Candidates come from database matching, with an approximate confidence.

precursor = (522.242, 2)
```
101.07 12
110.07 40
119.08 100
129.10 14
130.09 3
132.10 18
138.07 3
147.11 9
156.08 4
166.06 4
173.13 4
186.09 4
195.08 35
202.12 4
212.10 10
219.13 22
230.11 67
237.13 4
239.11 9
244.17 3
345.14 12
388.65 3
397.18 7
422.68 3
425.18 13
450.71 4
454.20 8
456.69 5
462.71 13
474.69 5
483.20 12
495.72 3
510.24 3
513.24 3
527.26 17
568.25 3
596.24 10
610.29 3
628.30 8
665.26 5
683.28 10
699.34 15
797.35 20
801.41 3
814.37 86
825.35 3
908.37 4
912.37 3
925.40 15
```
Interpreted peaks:
  101.07 imm Q
  110.07 imm H
  132.10 y1
  202.12 a2
  212.10 b2-H2O
  219.13 y2
  230.11 b2
  239.11 internal-TH
  345.14 b3
  425.18 internal-DATH
  456.69 b9++
  462.71 y9-H2O++
  527.26 y5
  610.29 y6-H2O
  628.30 y6
  699.34 y7
  797.35 y8-NH3
  814.37 y8
  825.35 b8
  912.37 b9
  925.40 y9-NH3
Ranking:
- TQDATHGNSL 0.99
Molecular formula: C41H66N14O18
Share of listed intensity explained: 59%
Backbone bonds with an ion: 6 of 9
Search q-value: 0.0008
Neutral mass: 1042.469 Da
Termini: one end was not made by the enzyme
Residues whose order the peaks leave open: T1-Q2, H6-N8

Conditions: Protein digestion was performed with trypsin. Note that the instrument was Q Exactive.